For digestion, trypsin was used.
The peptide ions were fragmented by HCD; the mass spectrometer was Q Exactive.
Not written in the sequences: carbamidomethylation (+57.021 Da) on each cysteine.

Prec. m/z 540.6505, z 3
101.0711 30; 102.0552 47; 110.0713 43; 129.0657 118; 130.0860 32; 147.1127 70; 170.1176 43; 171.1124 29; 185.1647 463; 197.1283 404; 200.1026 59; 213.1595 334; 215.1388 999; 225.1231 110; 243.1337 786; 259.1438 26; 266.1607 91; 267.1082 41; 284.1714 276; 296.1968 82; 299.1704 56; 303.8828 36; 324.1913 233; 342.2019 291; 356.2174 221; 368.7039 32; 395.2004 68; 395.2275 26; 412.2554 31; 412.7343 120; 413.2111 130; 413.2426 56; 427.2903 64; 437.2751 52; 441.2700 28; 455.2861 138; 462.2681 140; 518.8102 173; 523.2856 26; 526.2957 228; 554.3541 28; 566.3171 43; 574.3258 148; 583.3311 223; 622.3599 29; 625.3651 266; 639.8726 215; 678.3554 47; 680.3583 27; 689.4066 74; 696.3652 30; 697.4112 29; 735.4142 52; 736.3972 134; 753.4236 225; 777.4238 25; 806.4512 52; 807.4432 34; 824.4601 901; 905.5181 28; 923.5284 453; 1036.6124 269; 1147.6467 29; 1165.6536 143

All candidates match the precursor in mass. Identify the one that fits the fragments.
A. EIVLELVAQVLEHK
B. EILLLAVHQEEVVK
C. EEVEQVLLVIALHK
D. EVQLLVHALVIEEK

Answer: A (EIVLELVAQVLEHK). The number of matched b and y ions is 20 for A, 4 for B, 2 for C and 1 for D.

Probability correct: 0.99
Matched peaks: imm Q = 101.0711 | a1 = 102.0552 | imm H = 110.0713 | y1-NH3 = 130.0860 | y1 = 147.1127 | int VA = 171.1124 | int IV-CO = 185.1647 | int AQ = 200.1026 | int IV = 213.1595 | a2 = 215.1388 | b2-H2O = 225.1231 | b2 = 243.1337 | y2-H2O = 266.1607 | int EH = 267.1082 | y2 = 284.1714 | int VAQ = 299.1704 | b3-H2O = 324.1913 | b3 = 342.2019 | int LEL = 356.2174 | y6-NH3++ = 368.7039 | y3-H2O = 395.2004 | int LVAQ = 412.2554 | y7++ = 412.7343 | y3 = 413.2111 | a4 = 427.2903 | b4-H2O = 437.2751 | b4 = 455.2861 | y8++ = 462.2681 | y9++ = 518.8102 | y4 = 526.2957 | b5-H2O = 566.3171 | y10-H2O++ = 574.3258 | y10++ = 583.3311 | y5 = 625.3651 | y11++ = 639.8726 | y12++ = 689.4066 | b6 = 697.4112 | y6-H2O = 735.4142 | y6-NH3 = 736.3972 | y6 = 753.4236 | y7-H2O = 806.4512 | y7 = 824.4601 | y8-H2O = 905.5181 | y8 = 923.5284 | y9 = 1036.6124 | y10-H2O = 1147.6467 | y10 = 1165.6536